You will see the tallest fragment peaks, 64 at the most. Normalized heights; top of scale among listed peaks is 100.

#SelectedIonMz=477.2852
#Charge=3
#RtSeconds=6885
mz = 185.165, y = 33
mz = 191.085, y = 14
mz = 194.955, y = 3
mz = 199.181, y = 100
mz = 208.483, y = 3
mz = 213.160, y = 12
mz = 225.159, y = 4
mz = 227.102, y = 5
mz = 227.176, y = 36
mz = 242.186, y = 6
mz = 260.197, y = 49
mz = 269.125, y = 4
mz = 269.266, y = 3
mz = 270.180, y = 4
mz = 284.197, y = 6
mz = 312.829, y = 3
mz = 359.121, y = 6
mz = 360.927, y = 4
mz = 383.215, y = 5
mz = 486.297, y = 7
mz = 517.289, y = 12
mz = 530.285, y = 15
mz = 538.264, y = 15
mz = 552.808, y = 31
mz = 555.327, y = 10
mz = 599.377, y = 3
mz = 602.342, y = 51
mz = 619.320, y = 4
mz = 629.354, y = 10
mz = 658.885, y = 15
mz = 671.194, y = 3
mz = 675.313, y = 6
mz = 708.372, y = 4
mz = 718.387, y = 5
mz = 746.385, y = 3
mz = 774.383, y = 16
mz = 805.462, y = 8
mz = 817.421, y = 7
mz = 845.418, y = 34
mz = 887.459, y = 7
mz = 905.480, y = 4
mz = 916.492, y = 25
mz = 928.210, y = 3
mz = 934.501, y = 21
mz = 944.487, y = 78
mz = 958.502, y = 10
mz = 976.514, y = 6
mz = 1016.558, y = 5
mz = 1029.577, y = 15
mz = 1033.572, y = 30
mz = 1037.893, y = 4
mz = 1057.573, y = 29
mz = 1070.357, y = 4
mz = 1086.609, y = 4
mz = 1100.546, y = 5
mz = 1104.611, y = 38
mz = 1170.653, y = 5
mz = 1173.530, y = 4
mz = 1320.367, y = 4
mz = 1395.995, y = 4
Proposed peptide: LLVAVERYPELK
Assignment confidence: very strong
Also possible: none
Mods: none; Molecular formula: C67H112N16O18; Mass error: -0.2 ppm; Intensity explained: 57%; Observed mass: 1428.834 Da; Stretches of unproven order: R7-Y8, P9-E10, L11-K12
Explained peaks: 199.18 (a2), 602.34 (y10²⁺), 260.20 (y2), 1104.61 (y9), 227.18 (b2), 185.17 (int(LV-CO)), 552.81 (y9²⁺), 1033.57 (y8), 916.49 (y7-H2O), 934.50 (y7), 658.89 (y11²⁺), 517.29 (y8²⁺), 213.16 (int(LV)), 805.46 (y6), 486.30 (y4), 242.19 (y2-H2O), 284.20 (int(LVA)), 1170.65 (b10), 227.10 (int(PE)), 270.18 (int(VAV))
Further peaks fit a co-eluting peptide: SMINDELVFAHR, charge 3, m/z 477.91; its peaks: 383.22 (y3), 530.29 (y4), 629.35 (y5), 1100.55 (y9)

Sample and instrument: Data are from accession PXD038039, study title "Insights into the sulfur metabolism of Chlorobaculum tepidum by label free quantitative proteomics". This sample is of Chlorobaculum tepidum TLS origin. Sample conditions: material: whole cell lysate; time: 40 hours post incubation. Digested with trypsin. Ions fragmented via HCD.